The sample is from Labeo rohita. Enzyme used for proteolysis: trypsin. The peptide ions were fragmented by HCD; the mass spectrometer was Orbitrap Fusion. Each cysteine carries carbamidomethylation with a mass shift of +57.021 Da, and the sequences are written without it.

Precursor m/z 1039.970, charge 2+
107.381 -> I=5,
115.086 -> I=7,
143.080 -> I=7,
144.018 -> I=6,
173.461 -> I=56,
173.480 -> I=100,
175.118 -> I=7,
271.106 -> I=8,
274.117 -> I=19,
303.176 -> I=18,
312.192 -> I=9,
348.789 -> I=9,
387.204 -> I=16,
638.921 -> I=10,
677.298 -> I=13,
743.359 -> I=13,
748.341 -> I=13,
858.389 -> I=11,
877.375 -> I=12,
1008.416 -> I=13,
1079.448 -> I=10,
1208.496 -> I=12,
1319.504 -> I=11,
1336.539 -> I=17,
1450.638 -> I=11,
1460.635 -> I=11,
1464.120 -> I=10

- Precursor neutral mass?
  The neutral mass is 2077.925 Da, from (m/z − 1.00728) × 2.

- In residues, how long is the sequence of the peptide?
  Length: 17 residues.

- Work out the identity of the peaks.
  y1 = 175.118 | y2 = 303.176 | y5 = 677.298 | y6 = 748.341 | y7 = 877.375 | y8 = 1008.416 | y9 = 1079.448 | y10 = 1208.496 | y11 = 1336.539 | b1 = 143.080 | b2 = 274.117 | b3 = 387.204 | a1 = 115.086

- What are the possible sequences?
  #1 [+43.0058]-VMLENLQEAMEAQMDQR (prob. 0.90)

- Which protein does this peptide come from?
  Type-1 angiotensin II receptor (ROHU_029782, A0A498LWH2), residues 374 to 390 (other genes whose proteins hold it: 1).